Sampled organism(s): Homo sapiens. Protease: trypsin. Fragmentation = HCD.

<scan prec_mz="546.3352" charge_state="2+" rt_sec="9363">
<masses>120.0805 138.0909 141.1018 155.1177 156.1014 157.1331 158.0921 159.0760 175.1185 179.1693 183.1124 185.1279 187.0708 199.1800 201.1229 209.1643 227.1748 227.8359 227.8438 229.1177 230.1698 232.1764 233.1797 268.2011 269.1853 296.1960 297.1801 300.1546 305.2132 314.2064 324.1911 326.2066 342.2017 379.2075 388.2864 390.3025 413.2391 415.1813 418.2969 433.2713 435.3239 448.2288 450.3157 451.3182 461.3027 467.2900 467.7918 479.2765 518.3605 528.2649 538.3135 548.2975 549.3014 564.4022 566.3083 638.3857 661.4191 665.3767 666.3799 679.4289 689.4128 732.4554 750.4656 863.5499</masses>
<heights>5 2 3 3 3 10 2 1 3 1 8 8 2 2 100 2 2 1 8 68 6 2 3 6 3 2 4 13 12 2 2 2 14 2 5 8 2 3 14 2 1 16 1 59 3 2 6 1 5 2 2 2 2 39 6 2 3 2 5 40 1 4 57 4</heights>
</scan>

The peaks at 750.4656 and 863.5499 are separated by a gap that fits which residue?
The difference is 113.0843, which corresponds to leucine or isoleucine (L/I), residue mass 113.0841.

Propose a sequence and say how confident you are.
1) DLIADLK[TMTpro], probability 95%

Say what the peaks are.
201.1229 (a2) | 229.1177 (b2) | 451.3182 (y1) | 750.4656 (y4) | 679.4289 (y3) | 564.4022 (y2) | 342.2017 (b3) | 300.1546 (IAD internal) | 305.2132 (tag ion) | 157.1331 (IA-CO internal) | 185.1279 (IA internal) | 863.5499 (y5) | 732.4554 (y4-H2O) | 661.4191 (y3-H2O) | 413.2391 (b4) | 187.0708 (AD internal) | 199.1800 (LI-CO internal) | 314.2064 (a3) | 324.1911 (b3-H2O) | 528.2649 (b5) | 227.1748 (LI internal) | 159.0760 (AD-CO internal)

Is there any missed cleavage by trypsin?
No missed sites.

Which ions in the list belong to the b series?
b2, b3, b4 and b5.

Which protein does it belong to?
Annexin A6 (ANXA6, P08133), residues 69 to 75.